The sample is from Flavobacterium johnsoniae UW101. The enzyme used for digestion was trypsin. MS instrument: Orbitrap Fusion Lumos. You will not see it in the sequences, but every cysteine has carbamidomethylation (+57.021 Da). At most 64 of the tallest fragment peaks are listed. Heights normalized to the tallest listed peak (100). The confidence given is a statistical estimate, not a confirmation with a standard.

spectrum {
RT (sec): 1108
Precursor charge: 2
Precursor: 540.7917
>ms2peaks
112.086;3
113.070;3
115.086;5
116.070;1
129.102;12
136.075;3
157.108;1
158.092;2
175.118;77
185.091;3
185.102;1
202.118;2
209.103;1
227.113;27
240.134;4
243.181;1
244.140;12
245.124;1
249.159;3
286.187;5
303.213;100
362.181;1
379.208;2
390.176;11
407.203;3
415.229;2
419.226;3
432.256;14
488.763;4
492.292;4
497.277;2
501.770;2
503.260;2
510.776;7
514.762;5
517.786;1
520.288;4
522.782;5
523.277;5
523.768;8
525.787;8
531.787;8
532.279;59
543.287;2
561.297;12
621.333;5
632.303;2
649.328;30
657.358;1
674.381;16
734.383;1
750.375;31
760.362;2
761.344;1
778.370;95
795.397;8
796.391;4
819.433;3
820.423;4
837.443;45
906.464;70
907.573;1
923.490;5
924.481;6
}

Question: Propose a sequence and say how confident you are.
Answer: SRYIEEKR
Match confidence: 0.99

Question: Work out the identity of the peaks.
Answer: 303.213 -> y2; 778.370 -> b6; 175.118 -> y1; 906.464 -> b7; 532.279 -> parent-NH3^2; 837.443 -> y6; 750.375 -> a6; 649.328 -> b5; 227.113 -> b2-NH3; 674.381 -> y5; 432.256 -> y3; 561.297 -> y4; 244.140 -> b2; 390.176 -> b3-NH3; 531.787 -> parent-H2O^2; 621.333 -> a5; 286.187 -> y2-NH3; 520.288 -> b4; 488.763 -> y7-NH3^2; 820.423 -> y6-NH3; 492.292 -> a4; 819.433 -> y6-H2O; 419.226 -> y6^2; 407.203 -> b3; 112.086 -> imm. R-NH3; 136.075 -> imm. Y; 158.092 -> y1-NH3; 503.260 -> b4-NH3; 415.229 -> y3-NH3; 497.277 -> y7^2; 632.303 -> b5-NH3; 760.362 -> b6-H2O; 379.208 -> a3; 543.287 -> y4-H2O; 157.108 -> y1-H2O; 761.344 -> b6-NH3; 657.358 -> y5-NH3